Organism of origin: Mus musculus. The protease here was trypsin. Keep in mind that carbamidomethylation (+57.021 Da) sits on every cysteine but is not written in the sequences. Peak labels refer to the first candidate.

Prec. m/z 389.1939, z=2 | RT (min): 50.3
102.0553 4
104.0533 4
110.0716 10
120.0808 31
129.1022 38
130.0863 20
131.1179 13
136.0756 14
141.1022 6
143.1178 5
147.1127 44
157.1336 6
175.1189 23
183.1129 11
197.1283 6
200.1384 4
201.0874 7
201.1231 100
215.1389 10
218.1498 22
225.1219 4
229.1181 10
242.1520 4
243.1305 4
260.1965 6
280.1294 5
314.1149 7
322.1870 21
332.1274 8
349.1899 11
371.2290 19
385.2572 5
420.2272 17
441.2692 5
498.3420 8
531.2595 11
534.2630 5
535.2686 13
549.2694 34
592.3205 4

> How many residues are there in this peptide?
Length: 7 residues.

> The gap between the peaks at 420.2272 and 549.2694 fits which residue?
Observed 129.0422, residue mass 129.0426, matched to glutamate (E).

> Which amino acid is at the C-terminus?
Residue: lysine (K).

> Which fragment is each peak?
147.1127: y1 +K, 218.1498: y2 +A, 349.1899: y3 +M, 420.2272: y4 +A, 549.2694: y5 +E, 229.1181: b2 +DL, 129.1022: y1-H2O, 130.0863: y1-NH3, 200.1384: y2-H2O, 531.2595: y5-H2O, 201.1231: a2, 201.0874: int EA, 314.1149: int EAM-H2O, 332.1274: int EAM, 102.0553: imm E, 104.0533: imm M

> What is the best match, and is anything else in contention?
DLEAMAK, probability 0.99

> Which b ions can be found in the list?
b2.

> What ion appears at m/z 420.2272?
The peak at m/z 420.2272 comes from y4, that is, the last 4 residues (AMAK), charge 1+.